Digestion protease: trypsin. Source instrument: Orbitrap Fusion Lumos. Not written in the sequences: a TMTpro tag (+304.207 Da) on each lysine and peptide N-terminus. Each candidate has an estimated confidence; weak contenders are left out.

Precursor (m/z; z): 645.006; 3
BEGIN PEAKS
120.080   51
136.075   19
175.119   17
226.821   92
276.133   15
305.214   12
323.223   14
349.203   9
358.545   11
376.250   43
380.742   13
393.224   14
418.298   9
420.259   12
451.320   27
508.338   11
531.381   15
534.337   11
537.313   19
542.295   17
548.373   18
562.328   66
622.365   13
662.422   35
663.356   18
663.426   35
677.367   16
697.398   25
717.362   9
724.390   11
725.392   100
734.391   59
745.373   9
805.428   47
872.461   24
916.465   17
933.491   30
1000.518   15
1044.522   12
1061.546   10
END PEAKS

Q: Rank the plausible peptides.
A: AWYFQQAGNGIFAR
Probability: 99%
Other possibilities: none close

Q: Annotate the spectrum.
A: 120.080 imm F, 136.075 imm Y, 175.119 y1, 276.133 int. FQ, 305.214 tag ion, 376.250 b1, 393.224 y3, 534.337 a2, 562.328 b2, 677.367 y6, 697.398 a3, 717.362 y7-NH3, 725.392 b3, 734.391 y7, 805.428 y8, 872.461 b4, 916.465 y9-NH3, 933.491 y9, 1000.518 b5, 1044.522 y10-NH3, 1061.546 y10

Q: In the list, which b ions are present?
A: b1, b2, b3, b4 and b5.